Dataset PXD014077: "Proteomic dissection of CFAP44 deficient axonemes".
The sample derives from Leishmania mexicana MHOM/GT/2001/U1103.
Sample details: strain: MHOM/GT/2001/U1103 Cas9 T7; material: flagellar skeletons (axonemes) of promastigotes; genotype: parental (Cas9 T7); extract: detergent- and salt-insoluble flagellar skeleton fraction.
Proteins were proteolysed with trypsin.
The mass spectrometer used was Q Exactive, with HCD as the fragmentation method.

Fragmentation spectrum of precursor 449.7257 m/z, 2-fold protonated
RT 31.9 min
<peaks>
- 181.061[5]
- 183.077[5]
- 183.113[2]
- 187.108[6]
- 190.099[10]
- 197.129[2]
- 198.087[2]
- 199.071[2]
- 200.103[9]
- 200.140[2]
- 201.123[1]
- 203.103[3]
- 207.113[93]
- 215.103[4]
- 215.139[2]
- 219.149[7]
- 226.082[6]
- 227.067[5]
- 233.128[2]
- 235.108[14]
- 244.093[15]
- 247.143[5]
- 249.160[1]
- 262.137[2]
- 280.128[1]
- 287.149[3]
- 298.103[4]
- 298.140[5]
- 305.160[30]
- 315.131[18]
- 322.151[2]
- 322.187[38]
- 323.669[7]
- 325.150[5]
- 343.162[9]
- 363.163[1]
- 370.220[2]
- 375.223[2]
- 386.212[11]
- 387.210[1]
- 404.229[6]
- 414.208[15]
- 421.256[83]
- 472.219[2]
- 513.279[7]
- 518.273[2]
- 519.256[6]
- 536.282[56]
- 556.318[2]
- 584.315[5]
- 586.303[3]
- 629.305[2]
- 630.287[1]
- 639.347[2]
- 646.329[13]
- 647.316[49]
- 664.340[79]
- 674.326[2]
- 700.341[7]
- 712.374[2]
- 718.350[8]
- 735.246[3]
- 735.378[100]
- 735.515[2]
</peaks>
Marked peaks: 322.187: y2 +FR; 421.256: y3 +V; 536.282: y4 +D; 664.340: y5 +Q; 735.378: y6 +A; 235.108: b2 +YA; 363.163: b3 +Q; 305.160: y2-NH3; 404.229: y3-NH3; 518.273: y4-H2O; 519.256: y4-NH3; 646.329: y5-H2O; 647.316: y5-NH3; 323.669: y5-H2O++; 718.350: y6-NH3; 207.113: a2; 187.108: int DV-CO; 200.103: int AQ; 215.103: int DV; 219.149: int VF-CO; 244.093: int QD; 247.143: int VF; 315.131: int AQD; 343.162: int QDV
Candidate sequences:
1. YAQDVFR (99%)
Mods: none
Calculated mass: 897.4345 Da
Precursor error: +2.6 ppm
Explained intensity: 82%
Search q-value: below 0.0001
Protein's organism: Leishmania mexicana
Measured neutral mass: 897.437 Da